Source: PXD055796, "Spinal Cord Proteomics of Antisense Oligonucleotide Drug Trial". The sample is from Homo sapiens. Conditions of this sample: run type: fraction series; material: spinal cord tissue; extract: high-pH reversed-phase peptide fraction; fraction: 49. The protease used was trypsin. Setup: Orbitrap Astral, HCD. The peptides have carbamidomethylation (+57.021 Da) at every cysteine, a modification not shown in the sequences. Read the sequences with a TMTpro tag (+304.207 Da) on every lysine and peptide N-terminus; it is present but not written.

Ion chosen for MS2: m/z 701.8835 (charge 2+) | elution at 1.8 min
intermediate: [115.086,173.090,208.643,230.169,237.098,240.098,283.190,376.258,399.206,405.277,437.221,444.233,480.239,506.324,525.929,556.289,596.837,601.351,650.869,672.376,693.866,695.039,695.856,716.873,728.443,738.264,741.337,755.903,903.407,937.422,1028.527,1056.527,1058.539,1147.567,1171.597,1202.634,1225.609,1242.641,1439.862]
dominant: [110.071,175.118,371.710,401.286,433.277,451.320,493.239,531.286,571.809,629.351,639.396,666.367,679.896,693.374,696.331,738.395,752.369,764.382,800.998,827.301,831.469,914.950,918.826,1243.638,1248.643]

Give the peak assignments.
175.118 (y1), 401.286 (y3), 639.396 (y5), 376.258 (b1), 433.277 (b2), 764.382 (b5), 405.277 (a2), 506.324 (a3), 693.374 (precursor-NH3++), 110.071 (imm(H))

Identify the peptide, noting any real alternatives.
AGTDDHTLIR (confidence 0.95)

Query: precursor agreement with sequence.
A theoretical m/z of 701.8841 puts the error at -0.9 ppm.

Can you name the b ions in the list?
b1, b2 and b5.

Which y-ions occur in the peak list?
y1, y3 and y5.